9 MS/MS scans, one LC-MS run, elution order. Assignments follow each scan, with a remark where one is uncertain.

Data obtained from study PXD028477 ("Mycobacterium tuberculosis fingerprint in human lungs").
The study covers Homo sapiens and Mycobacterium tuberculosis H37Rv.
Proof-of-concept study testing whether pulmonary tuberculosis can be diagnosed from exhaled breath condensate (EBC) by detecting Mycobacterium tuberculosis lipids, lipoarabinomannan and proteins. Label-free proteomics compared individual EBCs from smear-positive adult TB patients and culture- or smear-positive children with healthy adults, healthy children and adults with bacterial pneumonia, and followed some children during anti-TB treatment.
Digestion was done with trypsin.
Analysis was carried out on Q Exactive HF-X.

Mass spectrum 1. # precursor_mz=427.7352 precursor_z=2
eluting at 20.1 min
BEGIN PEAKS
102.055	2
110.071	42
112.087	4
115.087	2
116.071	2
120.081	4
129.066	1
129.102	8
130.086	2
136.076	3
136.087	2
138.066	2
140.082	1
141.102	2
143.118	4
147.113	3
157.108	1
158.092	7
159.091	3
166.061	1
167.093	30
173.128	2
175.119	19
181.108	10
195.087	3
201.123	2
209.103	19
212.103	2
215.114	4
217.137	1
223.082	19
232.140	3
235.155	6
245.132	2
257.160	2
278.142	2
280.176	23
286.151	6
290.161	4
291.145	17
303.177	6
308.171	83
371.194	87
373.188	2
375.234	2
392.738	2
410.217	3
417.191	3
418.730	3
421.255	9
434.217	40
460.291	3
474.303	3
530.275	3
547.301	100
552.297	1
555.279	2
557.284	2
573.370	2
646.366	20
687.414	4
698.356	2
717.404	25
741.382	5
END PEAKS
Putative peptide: not identified
Neutral mass: 853.456 Da

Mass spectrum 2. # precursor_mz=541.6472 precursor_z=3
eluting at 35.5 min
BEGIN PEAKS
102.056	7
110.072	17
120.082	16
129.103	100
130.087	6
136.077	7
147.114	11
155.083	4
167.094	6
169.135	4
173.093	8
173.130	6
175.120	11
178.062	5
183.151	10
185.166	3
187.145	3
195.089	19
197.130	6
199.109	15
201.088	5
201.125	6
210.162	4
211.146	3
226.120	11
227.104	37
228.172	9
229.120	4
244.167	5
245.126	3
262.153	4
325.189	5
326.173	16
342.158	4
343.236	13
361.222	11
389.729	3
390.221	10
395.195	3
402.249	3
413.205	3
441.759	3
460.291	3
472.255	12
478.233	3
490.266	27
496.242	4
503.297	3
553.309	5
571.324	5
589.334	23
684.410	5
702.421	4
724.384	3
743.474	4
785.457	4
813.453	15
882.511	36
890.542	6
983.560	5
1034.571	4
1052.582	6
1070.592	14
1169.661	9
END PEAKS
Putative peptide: KVPQ(-nh3)VSTPTLVEVSR (confidence 70%) / something else (confidence 30%)
Neutral mass: 1621.920 Da
Fragment annotation: 175.120 [y1] | 262.153 [y2] | 361.222 [y3] | 490.266 [y4] | 589.334 [y5] | 702.421 [y6] | 228.172 [b2] | 245.126 [y2-NH3] | 472.255 [y4-H2O] | 571.324 [y5-H2O] | 684.410 [y6-H2O] | 785.457 [y7-H2O] | 882.511 [y8-H2O] | 441.759 [y8-H2O^2+] | 983.560 [y9-H2O] | 1070.592 [y10-H2O] | 1169.661 [y11-H2O] | 210.162 [b2-H2O] | 211.146 [b2-NH3] | 395.195 [int. PQ(-nh3)VS] | 496.242 [int. PQ(-nh3)VST] | 102.056 [immonium E]

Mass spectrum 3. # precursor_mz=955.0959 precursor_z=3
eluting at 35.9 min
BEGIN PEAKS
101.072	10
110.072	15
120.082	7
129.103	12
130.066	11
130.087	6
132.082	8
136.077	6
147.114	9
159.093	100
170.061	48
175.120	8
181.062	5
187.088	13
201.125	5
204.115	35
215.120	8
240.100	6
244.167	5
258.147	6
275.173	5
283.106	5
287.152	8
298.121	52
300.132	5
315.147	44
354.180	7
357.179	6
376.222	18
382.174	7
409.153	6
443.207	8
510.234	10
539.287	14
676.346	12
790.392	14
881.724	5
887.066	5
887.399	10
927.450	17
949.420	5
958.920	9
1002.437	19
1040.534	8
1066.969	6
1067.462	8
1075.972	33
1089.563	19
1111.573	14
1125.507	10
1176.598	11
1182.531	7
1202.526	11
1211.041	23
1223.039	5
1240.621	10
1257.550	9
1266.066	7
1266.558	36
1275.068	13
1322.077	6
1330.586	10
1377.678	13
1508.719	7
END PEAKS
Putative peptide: WQQGNVFSC(cys)SVMHEALHNHYTQK (confidence 85%) / something else (confidence 15%)
Neutral mass: 2862.266 Da
Fragment annotation: 147.114 [y1] | 275.173 [y2] | 376.222 [y3] | 539.287 [y4] | 676.346 [y5] | 790.392 [y6] | 927.450 [y7] | 1040.534 [y8] | 1111.573 [y9] | 1240.621 [y10] | 1377.678 [y11] | 1508.719 [y12] | 958.920 [y15^2+] | 1002.437 [y16^2+] | 1075.972 [y17^2+] | 1125.507 [y18^2+] | 1182.531 [y19^2+] | 1211.041 [y20^2+] | 1275.068 [y21^2+] | 315.147 [b2] | 443.207 [b3] | 129.103 [y1-H2O] | 130.087 [y1-NH3] | 258.147 [y2-NH3] | 1066.969 [y17-H2O^2+] | 1067.462 [y17-NH3^2+] | 1202.526 [y20-NH3^2+] | 1266.066 [y21-H2O^2+] | 1266.558 [y21-NH3^2+] | 1330.586 [y22-NH3^2+] | 298.121 [b2-NH3] | 287.152 [a2] | 949.420 [precursor-NH3^3+] | 300.132 [int. QGN] | 101.072 [immonium Q] | 110.072 [immonium H] | 120.082 [immonium F] | 136.077 [immonium Y] | 159.093 [immonium W]

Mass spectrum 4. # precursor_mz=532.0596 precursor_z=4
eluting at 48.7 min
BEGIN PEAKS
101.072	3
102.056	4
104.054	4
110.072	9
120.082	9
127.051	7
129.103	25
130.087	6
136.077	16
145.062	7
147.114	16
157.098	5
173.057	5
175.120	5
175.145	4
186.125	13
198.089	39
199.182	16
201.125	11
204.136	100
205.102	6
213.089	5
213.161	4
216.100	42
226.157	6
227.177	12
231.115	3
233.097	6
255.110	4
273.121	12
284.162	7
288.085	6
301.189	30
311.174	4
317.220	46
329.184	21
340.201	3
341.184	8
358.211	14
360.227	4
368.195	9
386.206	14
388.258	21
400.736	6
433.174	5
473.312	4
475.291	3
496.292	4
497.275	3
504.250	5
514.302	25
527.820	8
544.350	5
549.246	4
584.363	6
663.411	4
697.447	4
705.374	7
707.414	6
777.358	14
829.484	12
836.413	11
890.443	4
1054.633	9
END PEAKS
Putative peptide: none found
Neutral mass: 2124.209 Da

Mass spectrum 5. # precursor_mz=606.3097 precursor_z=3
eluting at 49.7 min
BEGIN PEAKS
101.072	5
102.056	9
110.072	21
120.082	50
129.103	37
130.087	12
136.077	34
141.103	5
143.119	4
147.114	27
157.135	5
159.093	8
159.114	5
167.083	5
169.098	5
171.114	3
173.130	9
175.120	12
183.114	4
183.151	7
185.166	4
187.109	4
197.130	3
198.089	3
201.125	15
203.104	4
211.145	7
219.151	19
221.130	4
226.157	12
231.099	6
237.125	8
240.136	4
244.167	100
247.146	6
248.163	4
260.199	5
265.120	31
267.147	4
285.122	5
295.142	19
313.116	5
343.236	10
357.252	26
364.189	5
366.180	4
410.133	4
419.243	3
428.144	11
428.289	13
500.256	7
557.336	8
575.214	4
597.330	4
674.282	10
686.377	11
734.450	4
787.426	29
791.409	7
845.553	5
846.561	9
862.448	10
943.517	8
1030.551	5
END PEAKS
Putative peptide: VFSN(-nh3)GADLSGVTEEAPLK (confidence 70%) / something else (confidence 30%)
Neutral mass: 1815.907 Da
Fragment annotation: 147.114 [y1] | 260.199 [y2] | 357.252 [y3] | 428.289 [y4] | 557.336 [y5] | 686.377 [y6] | 787.426 [y7] | 943.517 [y9] | 1030.551 [y10] | 247.146 [b2] | 674.282 [b7] | 129.103 [y1-H2O] | 130.087 [y1-NH3] | 219.151 [a2] | 313.116 [int. SN(-nh3)GA] | 102.056 [immonium E] | 120.082 [immonium F]

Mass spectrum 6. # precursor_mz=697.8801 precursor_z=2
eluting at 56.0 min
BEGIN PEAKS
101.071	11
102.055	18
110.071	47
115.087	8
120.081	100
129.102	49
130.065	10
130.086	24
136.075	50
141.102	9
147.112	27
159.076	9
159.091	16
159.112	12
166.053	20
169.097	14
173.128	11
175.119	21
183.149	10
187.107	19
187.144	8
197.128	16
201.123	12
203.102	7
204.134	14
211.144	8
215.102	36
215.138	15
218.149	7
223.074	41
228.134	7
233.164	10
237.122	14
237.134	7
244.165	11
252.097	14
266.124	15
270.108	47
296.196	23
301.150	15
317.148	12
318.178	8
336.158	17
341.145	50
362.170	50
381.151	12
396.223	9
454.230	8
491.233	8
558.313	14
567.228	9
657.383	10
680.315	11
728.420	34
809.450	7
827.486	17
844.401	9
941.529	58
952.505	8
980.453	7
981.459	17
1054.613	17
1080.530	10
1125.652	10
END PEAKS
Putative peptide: (fo)-GSPAINVAVHVFR (confidence 70%) / GS(fo)PAINVAVHVFR (confidence 20%) / something else (confidence 10%)
Neutral mass: 1393.746 Da
Fragment annotation, taking the likeliest candidate: 175.119 [y1] | 558.313 [y4] | 657.383 [y5] | 728.420 [y6] | 827.486 [y7] | 941.529 [y8] | 1054.613 [y9] | 1125.652 [y10] | 270.108 [b3] | 341.145 [b4] | 454.230 [b5] | 252.097 [b3-H2O] | 396.223 [int. PAIN] | 110.071 [immonium H] | 120.081 [immonium F]

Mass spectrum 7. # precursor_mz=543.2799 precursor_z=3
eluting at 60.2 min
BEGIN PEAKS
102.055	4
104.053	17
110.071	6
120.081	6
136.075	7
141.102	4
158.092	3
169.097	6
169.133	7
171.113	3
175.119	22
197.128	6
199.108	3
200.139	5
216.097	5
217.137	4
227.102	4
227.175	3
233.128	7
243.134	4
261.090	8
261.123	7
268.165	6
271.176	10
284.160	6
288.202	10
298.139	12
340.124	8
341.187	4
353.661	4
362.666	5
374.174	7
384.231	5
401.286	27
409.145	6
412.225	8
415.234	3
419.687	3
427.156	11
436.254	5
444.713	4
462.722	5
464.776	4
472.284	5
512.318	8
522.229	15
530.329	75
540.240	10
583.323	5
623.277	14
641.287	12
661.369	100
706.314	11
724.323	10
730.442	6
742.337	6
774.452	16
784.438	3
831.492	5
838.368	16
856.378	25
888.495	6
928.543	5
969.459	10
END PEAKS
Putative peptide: unknown
Neutral mass: 1626.818 Da

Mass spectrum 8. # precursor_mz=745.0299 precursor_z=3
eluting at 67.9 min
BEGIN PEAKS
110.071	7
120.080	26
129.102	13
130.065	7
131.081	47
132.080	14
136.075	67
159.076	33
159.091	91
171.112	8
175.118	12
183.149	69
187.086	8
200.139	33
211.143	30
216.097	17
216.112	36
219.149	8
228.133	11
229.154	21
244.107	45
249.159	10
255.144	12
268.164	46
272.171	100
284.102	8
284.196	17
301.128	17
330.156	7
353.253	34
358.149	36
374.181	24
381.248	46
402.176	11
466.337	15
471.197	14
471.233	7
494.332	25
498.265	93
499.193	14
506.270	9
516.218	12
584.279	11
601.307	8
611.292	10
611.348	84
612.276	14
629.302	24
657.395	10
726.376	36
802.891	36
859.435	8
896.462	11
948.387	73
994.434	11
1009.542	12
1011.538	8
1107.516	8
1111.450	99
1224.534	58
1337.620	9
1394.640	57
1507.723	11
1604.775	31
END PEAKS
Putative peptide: SAGWNIPIGLLYC(cys)DLPEPR (confidence 90%)
Neutral mass: 2232.068 Da
Fragment annotation: 175.118 [y1] | 272.171 [y2] | 498.265 [y4] | 611.348 [y5] | 726.376 [y6] | 948.387 [y7] | 1111.450 [y8] | 1224.534 [y9] | 1337.620 [y10] | 1394.640 [y11] | 1604.775 [y13] | 802.891 [y13^2+] | 859.435 [y14^2+] | 159.076 [b2] | 216.097 [b3] | 402.176 [b4] | 516.218 [b5] | 629.302 [b6] | 896.462 [b9] | 1009.542 [b10] | 255.144 [y2-NH3] | 499.193 [b5-NH3] | 611.292 [b6-H2O] | 612.276 [b6-NH3] | 131.081 [a2] | 374.181 [a4] | 601.307 [a6] | 171.112 [int. IG] | 183.149 [int. IP-CO] | 200.139 [int. NI-CO] | 211.143 [int. IP] | 216.112 [int. GW-CO] | 228.133 [int. NI] | 244.107 [int. GW] | 268.164 [int. PIG] | 284.196 [int. IGL] | 301.128 [int. WN] | 358.149 [int. GWN] | 381.248 [int. IPIG] | 471.233 [int. GWNI] | 494.332 [int. PIGLL] | 657.395 [int. PIGLLY] | 136.075 [immonium Y] | 159.091 [immonium W]

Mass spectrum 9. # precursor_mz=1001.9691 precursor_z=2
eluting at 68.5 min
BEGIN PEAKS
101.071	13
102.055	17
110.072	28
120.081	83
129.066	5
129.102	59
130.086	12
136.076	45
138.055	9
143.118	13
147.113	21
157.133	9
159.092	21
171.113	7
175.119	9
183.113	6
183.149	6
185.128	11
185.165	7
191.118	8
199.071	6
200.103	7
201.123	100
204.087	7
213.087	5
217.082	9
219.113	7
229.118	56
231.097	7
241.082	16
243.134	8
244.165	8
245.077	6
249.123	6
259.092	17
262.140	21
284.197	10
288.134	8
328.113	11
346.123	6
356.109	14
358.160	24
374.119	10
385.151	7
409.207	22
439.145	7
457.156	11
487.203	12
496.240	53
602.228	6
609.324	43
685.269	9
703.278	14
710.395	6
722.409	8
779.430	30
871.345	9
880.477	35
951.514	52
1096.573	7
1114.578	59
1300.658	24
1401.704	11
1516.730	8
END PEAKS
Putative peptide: DLEEDTWYATGILSFDK (confidence 99%)
Neutral mass: 2001.924 Da
Fragment annotation: 147.113 [y1] | 262.140 [y2] | 409.207 [y3] | 496.240 [y4] | 609.324 [y5] | 722.409 [y6] | 779.430 [y7] | 880.477 [y8] | 951.514 [y9] | 1114.578 [y10] | 1300.658 [y11] | 1401.704 [y12] | 1516.730 [y13] | 229.118 [b2] | 358.160 [b3] | 487.203 [b4] | 602.228 [b5] | 703.278 [b6] | 129.102 [y1-H2O] | 130.086 [y1-NH3] | 1096.573 [y10-H2O] | 685.269 [b6-H2O] | 871.345 [b7-H2O] | 201.123 [a2] | 143.118 [int. GI-CO] | 171.113 [int. GI] | 199.071 [int. DT-H2O] | 217.082 [int. DT] | 231.097 [int. EE-CO] | 241.082 [int. EE-H2O] | 243.134 [int. LE] | 245.077 [int. ED] | 259.092 [int. EE] | 284.197 [int. GIL] | 288.134 [int. TW] | 328.113 [int. EDT-H2O] | 346.123 [int. EDT] | 356.109 [int. EED-H2O] | 374.119 [int. EED] | 102.055 [immonium E] | 120.081 [immonium F] | 136.076 [immonium Y] | 159.092 [immonium W]